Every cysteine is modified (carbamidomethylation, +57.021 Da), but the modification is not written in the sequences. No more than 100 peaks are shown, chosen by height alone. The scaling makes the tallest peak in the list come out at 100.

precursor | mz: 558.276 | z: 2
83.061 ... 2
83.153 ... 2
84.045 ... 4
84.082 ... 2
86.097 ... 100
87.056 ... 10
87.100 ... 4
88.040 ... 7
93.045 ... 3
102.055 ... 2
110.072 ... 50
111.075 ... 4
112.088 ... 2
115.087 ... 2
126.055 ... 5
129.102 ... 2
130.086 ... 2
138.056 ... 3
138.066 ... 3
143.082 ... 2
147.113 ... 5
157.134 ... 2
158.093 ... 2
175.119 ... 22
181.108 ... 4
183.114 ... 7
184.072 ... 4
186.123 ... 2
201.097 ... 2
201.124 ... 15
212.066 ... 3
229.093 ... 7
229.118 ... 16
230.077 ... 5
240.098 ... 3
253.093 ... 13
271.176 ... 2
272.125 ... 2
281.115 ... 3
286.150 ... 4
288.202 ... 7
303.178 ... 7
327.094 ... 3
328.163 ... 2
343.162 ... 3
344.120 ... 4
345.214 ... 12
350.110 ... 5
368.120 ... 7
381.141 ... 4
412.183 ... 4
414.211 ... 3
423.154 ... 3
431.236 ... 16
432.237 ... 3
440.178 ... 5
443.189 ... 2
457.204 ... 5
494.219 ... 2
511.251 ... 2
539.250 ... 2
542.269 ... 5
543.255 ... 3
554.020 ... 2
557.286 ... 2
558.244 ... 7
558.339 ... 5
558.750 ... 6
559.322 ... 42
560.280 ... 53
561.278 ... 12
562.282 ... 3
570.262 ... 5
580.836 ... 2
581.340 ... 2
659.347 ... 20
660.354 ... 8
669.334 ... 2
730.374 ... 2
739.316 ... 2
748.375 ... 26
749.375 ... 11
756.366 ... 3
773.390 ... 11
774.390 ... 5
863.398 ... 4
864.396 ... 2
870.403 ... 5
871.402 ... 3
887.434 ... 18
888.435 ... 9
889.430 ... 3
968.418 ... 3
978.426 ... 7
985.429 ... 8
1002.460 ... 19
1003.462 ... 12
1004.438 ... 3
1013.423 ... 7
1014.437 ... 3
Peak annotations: 175.12: y1 +R; 303.18: y2 +Q; 431.24: y3 +Q; 560.28: y4 +E; 659.35: y5 +V; 773.39: y6 +N; 887.43: y7 +N; 1002.46: y8 +D; 229.12: b2 +ID; 343.16: b3 +N; 457.20: b4 +N; 158.09: y1-NH3; 286.15: y2-NH3; 414.21: y3-NH3; 542.27: y4-H2O; 543.26: y4-NH3; 756.37: y6-NH3; 870.40: y7-NH3; 985.43: y8-NH3; 440.18: b4-NH3; 539.25: b5-NH3; 201.12: a2; 201.10: int NN-CO; 229.09: int NN; 230.08: int DN; 328.16: int NNV; 344.12: int DNN; 443.19: int DNNV; 84.05: imm(E-H2O); 86.10: imm(L/I); 87.06: imm(N); 88.04: imm(D); 102.06: imm(E); 112.09: imm(R-NH3); 87.10: imm(L/I)+i; 432.24: y3+i; 561.28: y4+i; 562.28: y4+2i; 660.35: y5+i; 774.39: y6+i; 871.40: y7-NH3+i; 888.44: y7+i; 1003.46: y8+i
Sequence: IDNNVEQQR
Confidence: confident
PTMs: none; Elemental formula: C44H74N16O18; Calculated mass: 1114.5367 Da; Cleavages seen: 8 of 8; Order not fixed by the main ion series: none
Probably mixed in: HDDPQFNSR [z=2] - 253.09: b2; 368.12: b3; 748.38: y6; 863.40: y7; 978.43: y8

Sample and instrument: Protease for the digest: trypsin. Method used for fragmentation: HCD.